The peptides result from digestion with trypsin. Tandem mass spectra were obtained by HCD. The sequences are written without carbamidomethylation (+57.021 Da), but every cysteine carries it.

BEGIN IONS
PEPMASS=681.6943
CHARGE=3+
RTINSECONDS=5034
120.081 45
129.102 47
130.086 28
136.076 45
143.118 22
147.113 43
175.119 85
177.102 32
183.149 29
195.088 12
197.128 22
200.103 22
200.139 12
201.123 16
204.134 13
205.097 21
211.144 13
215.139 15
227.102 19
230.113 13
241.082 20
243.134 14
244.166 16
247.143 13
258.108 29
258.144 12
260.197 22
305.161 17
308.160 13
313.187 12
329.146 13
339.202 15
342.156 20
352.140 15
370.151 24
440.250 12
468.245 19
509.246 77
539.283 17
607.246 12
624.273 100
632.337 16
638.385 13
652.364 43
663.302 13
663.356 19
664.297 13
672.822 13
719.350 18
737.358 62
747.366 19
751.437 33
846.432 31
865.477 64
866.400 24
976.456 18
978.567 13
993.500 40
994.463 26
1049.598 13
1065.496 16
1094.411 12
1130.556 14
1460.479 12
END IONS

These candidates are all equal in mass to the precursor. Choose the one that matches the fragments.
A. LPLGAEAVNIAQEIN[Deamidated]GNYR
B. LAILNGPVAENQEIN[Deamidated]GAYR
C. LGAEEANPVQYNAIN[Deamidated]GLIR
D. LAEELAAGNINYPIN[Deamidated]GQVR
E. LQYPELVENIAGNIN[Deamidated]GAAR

A

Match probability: 0.99
Annotation: 136.076: immonium Y, 175.119: y1, 183.149: a2, 200.103: int AQ, 211.144: b2, 215.139: int EI-CO, 230.113: int QE-CO, 243.134: int EI, 258.108: int QE, 313.187: int IAQ, 329.146: int AQE, 339.202: int PLGA, 468.245: int PLGAE, 509.246: y4, 539.283: int PLGAEA, 607.246: y5-NH3, 624.273: y5, 652.364: b7, 737.358: y6, 751.437: b8, 865.477: b9, 866.400: y7, 976.456: y8-H2O, 978.567: b10, 994.463: y8, 1049.598: b11, 1065.496: y9